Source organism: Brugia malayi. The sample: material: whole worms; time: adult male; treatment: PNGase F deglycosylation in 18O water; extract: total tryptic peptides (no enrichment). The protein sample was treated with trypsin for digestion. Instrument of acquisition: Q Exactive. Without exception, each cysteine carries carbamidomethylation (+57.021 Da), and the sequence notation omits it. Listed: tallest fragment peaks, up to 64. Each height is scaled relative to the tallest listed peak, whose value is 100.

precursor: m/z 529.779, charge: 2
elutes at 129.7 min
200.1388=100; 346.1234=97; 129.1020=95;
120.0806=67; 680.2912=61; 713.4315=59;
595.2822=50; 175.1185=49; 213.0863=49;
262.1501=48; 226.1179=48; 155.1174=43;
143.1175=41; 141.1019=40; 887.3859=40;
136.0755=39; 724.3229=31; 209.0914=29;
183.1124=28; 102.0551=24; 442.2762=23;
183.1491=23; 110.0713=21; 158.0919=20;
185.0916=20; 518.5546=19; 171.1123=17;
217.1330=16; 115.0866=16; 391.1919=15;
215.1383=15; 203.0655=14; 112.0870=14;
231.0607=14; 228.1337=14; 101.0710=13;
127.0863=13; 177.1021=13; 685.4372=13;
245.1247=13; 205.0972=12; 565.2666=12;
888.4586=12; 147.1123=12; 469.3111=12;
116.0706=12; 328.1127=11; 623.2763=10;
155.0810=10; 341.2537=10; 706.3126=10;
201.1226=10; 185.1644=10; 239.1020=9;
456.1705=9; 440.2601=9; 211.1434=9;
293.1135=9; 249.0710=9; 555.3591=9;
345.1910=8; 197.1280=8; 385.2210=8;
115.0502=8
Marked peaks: {"y2": 249.07, "y3": 346.12, "b3": 341.25, "b5": 469.31, "b7": 713.43, "y2-H2O": 231.06, "y3-H2O": 328.11, "b2-NH3": 211.14, "a7": 685.44, "immonium F": 120.08}
Peptide: KVLAGPFPDD [0.90]
Modifications: none
Elemental formula: C49H75N11O15
Matched intensity: 19%
Backbone bonds with an ion: 4 of 9
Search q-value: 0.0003
From protein: BMA-MLC-3 (bma-mlc-3, A0A0I9N6H9)
Organism: Brugia malayi
Precursor neutral mass: 1057.543 Da
Residues whose order the peaks leave open: K1-L3, A4-G5, P6-F7
Further peaks fit a co-eluting peptide: NIDDNKYEGFESR/3 at m/z 529.57, with y1 175.12, b2 228.13, y2 262.15, y3 391.19, y5 595.28, y6 724.32, y7 887.39